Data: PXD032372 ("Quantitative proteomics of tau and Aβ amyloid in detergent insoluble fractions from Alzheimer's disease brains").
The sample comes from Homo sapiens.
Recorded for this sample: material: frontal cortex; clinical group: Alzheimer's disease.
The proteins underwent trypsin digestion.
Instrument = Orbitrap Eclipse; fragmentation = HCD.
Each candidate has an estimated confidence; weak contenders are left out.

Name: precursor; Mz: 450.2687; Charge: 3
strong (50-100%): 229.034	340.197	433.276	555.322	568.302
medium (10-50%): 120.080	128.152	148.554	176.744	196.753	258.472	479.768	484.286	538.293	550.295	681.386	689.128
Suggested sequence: KLNQALLDLHAL (fairly high)
Modifications: none
Formula: C61H105N17O17
Calculated mass: 1347.7874 Da
Protein match: Ferritin light chain (FTL, P02792)
Neutral mass: 1347.784 Da
Specificity: one end was not made by the enzyme
Order not shown by the fragments: K1-Q4, D8-L9, H10-L12
Matched peaks: [(340.197, "y3"), (484.286, "b4"), (538.293, "b5-NH3"), (550.295, "y5-H2O"), (555.322, "b5"), (568.302, "y5"), (681.386, "y6")]